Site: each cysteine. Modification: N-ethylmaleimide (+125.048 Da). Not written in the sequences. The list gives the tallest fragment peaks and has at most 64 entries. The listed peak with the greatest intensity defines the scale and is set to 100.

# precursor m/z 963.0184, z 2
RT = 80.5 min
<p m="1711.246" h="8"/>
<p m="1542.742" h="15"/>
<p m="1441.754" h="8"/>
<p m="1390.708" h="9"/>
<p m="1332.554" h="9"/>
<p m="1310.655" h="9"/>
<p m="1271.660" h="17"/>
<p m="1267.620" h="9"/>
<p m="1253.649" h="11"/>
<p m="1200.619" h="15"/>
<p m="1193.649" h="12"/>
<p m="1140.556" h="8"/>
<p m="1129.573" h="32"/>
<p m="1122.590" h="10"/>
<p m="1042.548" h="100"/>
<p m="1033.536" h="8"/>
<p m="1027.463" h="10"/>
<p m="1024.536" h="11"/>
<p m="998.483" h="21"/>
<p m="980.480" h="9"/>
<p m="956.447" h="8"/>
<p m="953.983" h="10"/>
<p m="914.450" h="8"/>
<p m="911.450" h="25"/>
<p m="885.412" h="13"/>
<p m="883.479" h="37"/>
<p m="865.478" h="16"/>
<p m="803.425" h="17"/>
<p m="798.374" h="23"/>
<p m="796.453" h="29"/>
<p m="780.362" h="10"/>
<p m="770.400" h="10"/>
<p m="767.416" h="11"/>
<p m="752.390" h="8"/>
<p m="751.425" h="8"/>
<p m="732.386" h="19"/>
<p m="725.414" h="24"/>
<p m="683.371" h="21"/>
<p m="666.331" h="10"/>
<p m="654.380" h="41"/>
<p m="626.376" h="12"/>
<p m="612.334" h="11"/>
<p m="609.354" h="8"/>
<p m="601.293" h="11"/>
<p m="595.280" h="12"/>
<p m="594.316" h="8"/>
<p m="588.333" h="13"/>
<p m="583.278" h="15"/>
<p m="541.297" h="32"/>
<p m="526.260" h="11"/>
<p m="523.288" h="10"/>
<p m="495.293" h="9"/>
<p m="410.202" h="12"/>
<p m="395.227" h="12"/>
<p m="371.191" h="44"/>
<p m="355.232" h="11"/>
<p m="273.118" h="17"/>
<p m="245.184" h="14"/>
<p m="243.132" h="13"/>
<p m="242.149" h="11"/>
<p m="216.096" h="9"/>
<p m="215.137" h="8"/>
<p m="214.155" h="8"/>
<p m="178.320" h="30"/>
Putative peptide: IEQLGIAASPAAAGSAGSQLL [0.99]
Modifications: none | Monoisotopic mass: 1924.0266 Da | Intensity explained: 57% | Bonds covered: 12 of 20 | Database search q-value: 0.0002 | Observed mass: 1924.022 Da | Peptide ends: one end was not made by the enzyme
Fragment matches: {"y2": 245.184, "y6": 588.333, "y8": 732.386, "y9": 803.425, "y12": 1042.548, "y13": 1129.573, "y14": 1200.619, "y15": 1271.660, "y17": 1441.754, "b2": 243.132, "b3": 371.191, "b5": 541.297, "b6": 654.380, "b7": 725.414, "b8": 796.453, "b9": 883.479, "b13": 1193.649, "y3-H2O": 355.232, "y12-H2O": 1024.536, "y15-H2O": 1253.649, "b5-H2O": 523.288, "b9-H2O": 865.478, "a2": 215.137, "internal-QL-CO": 214.155, "internal-SQ": 216.096, "internal-QL": 242.149, "internal-GSQ": 273.118}

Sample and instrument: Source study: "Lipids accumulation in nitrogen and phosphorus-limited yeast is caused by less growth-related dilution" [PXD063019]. Species listed for the study: Yarrowia lipolytica and Rhodotorula toruloides. Conditions of this sample: strain: IFO0880; material: cells; method: label-free data-dependent acquisition, Orbitrap Fusion Lumos. The proteins underwent trypsin digestion. Peptides were fragmented with HCD.